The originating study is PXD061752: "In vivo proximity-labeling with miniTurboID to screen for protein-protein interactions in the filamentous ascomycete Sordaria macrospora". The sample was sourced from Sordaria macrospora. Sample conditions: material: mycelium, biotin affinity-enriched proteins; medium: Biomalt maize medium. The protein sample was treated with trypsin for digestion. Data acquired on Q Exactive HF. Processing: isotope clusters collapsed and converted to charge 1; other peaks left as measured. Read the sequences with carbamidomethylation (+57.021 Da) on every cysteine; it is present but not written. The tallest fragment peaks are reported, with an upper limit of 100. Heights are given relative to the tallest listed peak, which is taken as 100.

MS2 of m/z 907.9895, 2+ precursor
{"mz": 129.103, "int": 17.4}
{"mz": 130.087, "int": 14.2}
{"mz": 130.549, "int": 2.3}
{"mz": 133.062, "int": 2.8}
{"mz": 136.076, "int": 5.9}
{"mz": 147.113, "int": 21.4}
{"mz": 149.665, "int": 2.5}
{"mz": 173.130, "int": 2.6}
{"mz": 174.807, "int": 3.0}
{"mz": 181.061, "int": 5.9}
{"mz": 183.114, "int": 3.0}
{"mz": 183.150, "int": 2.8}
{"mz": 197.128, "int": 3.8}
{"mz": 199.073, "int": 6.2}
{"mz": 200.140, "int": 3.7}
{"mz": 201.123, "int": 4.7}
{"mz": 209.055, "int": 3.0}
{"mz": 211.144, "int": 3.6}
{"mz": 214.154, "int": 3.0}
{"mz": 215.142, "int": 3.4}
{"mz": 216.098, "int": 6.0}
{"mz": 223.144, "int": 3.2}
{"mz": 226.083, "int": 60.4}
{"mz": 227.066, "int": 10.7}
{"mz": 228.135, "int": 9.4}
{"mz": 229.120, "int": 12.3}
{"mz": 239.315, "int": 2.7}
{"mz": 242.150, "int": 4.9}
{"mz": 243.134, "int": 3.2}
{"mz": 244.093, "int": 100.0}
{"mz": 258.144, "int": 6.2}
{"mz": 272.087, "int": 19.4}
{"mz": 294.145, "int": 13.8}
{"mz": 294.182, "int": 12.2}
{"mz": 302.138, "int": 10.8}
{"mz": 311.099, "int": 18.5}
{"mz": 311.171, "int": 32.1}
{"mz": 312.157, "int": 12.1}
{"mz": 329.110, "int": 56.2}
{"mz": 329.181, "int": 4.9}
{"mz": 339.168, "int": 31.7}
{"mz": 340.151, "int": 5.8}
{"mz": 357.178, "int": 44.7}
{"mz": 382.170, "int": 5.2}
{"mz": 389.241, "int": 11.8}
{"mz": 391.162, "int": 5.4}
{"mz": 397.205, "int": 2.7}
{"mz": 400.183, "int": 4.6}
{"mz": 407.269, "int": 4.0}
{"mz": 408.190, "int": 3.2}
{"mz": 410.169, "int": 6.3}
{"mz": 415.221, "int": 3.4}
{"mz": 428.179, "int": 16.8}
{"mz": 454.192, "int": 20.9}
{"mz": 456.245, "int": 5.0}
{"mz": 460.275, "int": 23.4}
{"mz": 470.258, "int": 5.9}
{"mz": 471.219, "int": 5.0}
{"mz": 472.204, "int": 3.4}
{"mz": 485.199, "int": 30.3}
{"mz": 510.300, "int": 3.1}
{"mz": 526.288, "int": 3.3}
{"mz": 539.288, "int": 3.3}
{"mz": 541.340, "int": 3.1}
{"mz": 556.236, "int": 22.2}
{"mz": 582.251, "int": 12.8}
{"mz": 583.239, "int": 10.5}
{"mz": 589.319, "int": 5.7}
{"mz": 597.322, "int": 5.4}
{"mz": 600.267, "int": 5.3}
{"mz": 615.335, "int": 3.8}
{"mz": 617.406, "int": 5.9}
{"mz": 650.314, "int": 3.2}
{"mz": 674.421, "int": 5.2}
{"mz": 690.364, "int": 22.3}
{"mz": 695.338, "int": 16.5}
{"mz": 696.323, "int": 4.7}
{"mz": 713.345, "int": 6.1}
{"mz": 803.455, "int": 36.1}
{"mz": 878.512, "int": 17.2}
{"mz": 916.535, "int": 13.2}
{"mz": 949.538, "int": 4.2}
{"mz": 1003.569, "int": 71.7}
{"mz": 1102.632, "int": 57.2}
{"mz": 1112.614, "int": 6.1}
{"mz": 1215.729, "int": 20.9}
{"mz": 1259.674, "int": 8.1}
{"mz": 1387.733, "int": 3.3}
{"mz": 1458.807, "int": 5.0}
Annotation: 147.113 -> y(1) +K, 389.241 -> y(3) +LE, 460.275 -> y(4) +A, 589.319 -> y(5) +E, 690.364 -> y(6) +T, 803.455 -> y(7) +L, 916.535 -> y(8) +I, 1003.569 -> y(9) +S, 1102.632 -> y(10) +V, 1215.729 -> y(11) +L, 1458.807 -> y(13) +DQ, 244.093 -> b(2) +EN, 357.178 -> b(3) +I, 472.204 -> b(4) +D, 600.267 -> b(5) +Q, 713.345 -> b(6) +L, 129.103 -> y(1)-H2O, 130.087 -> y(1)-NH3, 258.144 -> y(2)-H2O, 226.083 -> b(2)-H2O, 227.066 -> b(2)-NH3, 339.168 -> b(3)-H2O, 340.151 -> b(3)-NH3, 454.192 -> b(4)-H2O, 582.251 -> b(5)-H2O, 583.239 -> b(5)-NH3, 695.338 -> b(6)-H2O, 696.323 -> b(6)-NH3, 216.098 -> a(2), 329.181 -> a(3), 173.130 -> int(SI-CO), 183.114 -> int(SI-H2O), 197.128 -> int(LT-H2O), 200.140 -> int(NI-CO), 201.123 -> int(SI), 214.154 -> int(QL-CO), 215.142 -> int(LT), 228.135 -> int(NI), 229.120 -> int(ID), 242.150 -> int(QL), 243.134 -> int(LE), 302.138 -> int(TEA), 415.221 -> int(LTEA), 456.245 -> int(DQLV), 470.258 -> int(IDQL), 471.219 -> int(NIDQ)
ID: ENIDQLVSILTEALEK 0.99
Formula: C79H135N19O29
Error: -1.6 ppm
Cleavages seen: 13 of 15
Protein match: Uncharacterized protein (SMACR_05559, A0A8S8ZTV1)
Species: Sordaria macrospora
Termini: one end was not made by the enzyme